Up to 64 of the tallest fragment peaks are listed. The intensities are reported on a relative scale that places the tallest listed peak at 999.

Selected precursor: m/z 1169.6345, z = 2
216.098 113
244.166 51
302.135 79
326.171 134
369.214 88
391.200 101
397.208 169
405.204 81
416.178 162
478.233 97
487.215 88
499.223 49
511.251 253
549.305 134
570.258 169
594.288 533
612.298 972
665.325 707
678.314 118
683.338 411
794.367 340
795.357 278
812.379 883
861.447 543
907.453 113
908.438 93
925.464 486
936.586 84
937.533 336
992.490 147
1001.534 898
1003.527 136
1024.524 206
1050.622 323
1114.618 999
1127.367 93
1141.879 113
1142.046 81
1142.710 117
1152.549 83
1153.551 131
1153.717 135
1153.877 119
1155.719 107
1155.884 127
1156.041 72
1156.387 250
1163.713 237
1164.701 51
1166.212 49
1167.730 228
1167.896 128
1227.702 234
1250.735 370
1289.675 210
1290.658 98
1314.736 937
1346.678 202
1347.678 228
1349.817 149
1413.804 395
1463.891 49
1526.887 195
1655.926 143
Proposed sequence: (-17.03)-QTLANTAELVSILPLIEASM(+15.99)PK 0.99
Modified residues: cyclisation to pyroglutamate on the N-terminus and oxidation on M20
Calculated monoisotopic mass: 2337.2502 Da
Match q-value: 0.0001
From protein: Slr1557 protein (slr1557, P74588)
Species: Synechocystis sp.
Precursor neutral mass: 2337.254 Da
Order not shown by the fragments: Q1-L3, P14-I16, E17-A18, P21-K22
Peak identities: 244.166 y2 | 391.200 y3 | 478.233 y4 | 678.314 y6 | 1001.534 y9 | 1114.618 y10 | 1227.702 y11 | 1314.736 y12 | 1413.804 y13 | 1526.887 y14 | 1655.926 y15 | 326.171 b3 | 397.208 b4 | 511.251 b5 | 612.298 b6 | 683.338 b7 | 812.379 b8 | 925.464 b9 | 1024.524 b10 | 937.533 y9-CH4SO | 1050.622 y10-CH4SO | 1250.735 y12-CH4SO | 594.288 b6-H2O | 665.325 b7-H2O | 794.367 b8-H2O | 795.357 b8-NH3 | 907.453 b9-H2O | 908.438 b9-NH3 | 369.214 a4 | 216.098 NT internal | 302.135 TAE internal | 416.178 NTAE internal

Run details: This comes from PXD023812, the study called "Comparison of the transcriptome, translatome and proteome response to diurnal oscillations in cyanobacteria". Organism: Synechocystis sp. PCC 6803 substr. GT-I. The study asks why oscillating transcription under day-night cycles does not translate into oscillating protein levels in cyanobacteria. Synechocystis sp. PCC 6803 was grown in a turbidostat photobioreactor under an artificial sinusoidal day-night light regime and sampled at five diurnal time points in duplicate. The runs are the shotgun proteomics layer of a transcriptome, translatome and proteome comparison. Sample details: strain: PCC 6803 substrain GT-I; material: cells; medium: BG-11; setting: turbidostat photobioreactor, artificial day-night light regime, 7% CO2. Digested with trypsin. The fragmentation method was HCD, and the measurements were made on Q Exactive HF.